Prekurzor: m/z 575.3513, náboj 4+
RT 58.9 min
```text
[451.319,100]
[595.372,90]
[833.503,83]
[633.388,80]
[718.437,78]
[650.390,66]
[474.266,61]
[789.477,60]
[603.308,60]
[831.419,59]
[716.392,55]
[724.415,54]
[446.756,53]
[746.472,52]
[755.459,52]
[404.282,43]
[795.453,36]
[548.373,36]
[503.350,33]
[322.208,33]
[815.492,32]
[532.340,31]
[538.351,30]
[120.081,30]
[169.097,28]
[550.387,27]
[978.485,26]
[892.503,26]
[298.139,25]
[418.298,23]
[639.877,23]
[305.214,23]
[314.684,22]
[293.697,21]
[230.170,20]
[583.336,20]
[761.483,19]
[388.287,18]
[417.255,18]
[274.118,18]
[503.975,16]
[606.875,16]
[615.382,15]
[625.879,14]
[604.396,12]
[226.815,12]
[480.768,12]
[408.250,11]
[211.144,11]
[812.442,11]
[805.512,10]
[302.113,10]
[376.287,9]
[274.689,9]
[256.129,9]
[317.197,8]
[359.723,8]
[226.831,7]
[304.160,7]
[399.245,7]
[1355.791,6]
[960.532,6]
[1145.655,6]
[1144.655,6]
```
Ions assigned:
* 451.319 = y1 +K(+304.21)
* 550.387 = y2 +V
* 606.875 = y5++ +K(+304.21)DD
* 650.390 = y6++ +S
* 755.459 = y8++ +PI
* 503.975 = y8+++
* 404.282 = b1 +(+304.21)-V
* 503.350 = b2 +V
* 604.396 = b3 +T
* 718.437 = b5 +GG
* 789.477 = b6 +A
* 376.287 = a1
* 761.483 = a6
* 960.532 = int. PISK(+304.21)DD
* 305.214 = whole tag
Proposed peptide: (+304.21)-VVTGGAPISK(+304.21)DDVK(+304.21)
Posterior probability: 99%
Mods: a TMTpro tag on the N-terminus, a TMTpro tag on K10 and a TMTpro tag on K14 | Theoretical neutral mass: 2297.3776 Da | Mass error: -0.7 ppm | Explained intensity: 29% | Bonds covered: 9 of 13 | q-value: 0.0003 | From protein: AMP-ligase (Bd3151, Q6MIK4) | Species: Bdellovibrio bacteriovorus | Residues the ladder does not order: P7-I8, K10-D12

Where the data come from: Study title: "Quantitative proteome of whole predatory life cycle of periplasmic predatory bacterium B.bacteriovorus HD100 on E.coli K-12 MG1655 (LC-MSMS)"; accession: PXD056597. Organism: Bdellovibrio bacteriovorus HD100. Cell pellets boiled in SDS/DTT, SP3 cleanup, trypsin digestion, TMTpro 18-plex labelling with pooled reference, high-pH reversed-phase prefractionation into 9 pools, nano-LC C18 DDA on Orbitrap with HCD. Sample details: strain: HD100 and K-12 MG1655; material: cell pellet; genotype: wild type; medium: Ca/HEPES buffer. Peptides were generated by digestion with trypsin. For these measurements the instrument was Orbitrap Fusion Lumos.